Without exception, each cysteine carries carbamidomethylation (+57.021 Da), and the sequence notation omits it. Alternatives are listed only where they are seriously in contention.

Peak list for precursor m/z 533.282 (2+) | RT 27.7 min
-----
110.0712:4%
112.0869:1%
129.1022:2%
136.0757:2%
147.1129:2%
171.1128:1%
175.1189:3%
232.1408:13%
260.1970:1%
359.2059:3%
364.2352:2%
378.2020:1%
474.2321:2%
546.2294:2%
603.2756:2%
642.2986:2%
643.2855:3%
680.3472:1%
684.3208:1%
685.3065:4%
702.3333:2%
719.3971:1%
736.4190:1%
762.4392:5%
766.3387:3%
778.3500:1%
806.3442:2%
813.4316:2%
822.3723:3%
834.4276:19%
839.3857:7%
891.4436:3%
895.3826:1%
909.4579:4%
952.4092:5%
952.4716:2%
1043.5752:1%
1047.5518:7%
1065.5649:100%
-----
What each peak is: 834.4276 [b7], 232.1408 [y2], 839.3857 [y7], 110.0712 [imm H], 685.3065 [y6-NH3], 822.3723 [y7-NH3], 175.1189 [y1], 891.4436 [b8], 702.3333 [y6], 952.4716 [y8], 364.2352 [b3], 112.0869 [imm R-NH3], 684.3208 [y6-H2O]
Best match: ILHPVHDGR + a sodium ion in place of a proton (+21.982 Da) (site open) (0.90)
Neutral mass: 1064.549 Da

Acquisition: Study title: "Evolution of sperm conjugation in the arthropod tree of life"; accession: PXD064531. Sample conditions: organism: Cuerna striata; material: spermatostyles (pooled from several males); extract: SDS-PAGE gel slice, in-gel tryptic digest; fraction: gel slice 2. Digestion: trypsin. Acquisition was done on Orbitrap Fusion Lumos.